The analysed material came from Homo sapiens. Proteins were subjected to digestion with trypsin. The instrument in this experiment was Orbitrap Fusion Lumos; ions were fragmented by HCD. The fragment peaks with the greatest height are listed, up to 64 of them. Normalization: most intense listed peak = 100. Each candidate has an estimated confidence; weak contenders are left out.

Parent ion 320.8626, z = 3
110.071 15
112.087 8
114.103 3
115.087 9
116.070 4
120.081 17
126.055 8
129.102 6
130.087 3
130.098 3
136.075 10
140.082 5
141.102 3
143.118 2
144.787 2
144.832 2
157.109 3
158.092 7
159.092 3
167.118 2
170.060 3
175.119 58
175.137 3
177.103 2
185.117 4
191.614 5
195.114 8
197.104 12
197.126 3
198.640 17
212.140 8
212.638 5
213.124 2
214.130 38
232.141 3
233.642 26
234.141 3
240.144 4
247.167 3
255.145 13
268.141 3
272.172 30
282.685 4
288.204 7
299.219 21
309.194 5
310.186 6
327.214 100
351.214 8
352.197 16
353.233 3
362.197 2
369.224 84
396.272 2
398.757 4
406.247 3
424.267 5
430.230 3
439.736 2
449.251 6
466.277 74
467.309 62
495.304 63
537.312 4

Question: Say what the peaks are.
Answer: 175.12 -> y1 +R, 272.17 -> y2 +P, 369.22 -> y3 +P, 185.12 -> y3++, 466.28 -> y4 +P, 233.64 -> y4++, 537.31 -> y5 +A, 214.13 -> b2 +GR, 327.21 -> b3 +L, 424.27 -> b4 +P, 212.64 -> b4++, 495.30 -> b5 +A, 157.11 -> y1-H2O, 158.09 -> y1-NH3, 255.15 -> y2-NH3, 351.21 -> y3-H2O, 352.20 -> y3-NH3, 449.25 -> y4-NH3, 197.10 -> b2-NH3, 310.19 -> b3-NH3, 299.22 -> a3, 396.27 -> a4, 467.31 -> a5, 167.12 -> int PP-CO, 195.11 -> int PP, 112.09 -> imm. R-NH3

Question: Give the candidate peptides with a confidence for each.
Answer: GRLPAPPPR [0.99]

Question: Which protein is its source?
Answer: V-type proton ATPase 116 kDa subunit a 3 (TCIRG1, Q13488), residues 84 to 92.

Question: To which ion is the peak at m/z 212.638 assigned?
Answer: Assignment for m/z 212.638: b4++, i.e. the first 4 residues (GRLP), charge 2+.

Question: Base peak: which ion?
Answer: Identity of m/z 327.214: b3 - the first 3 residues (GRL), charge 1+.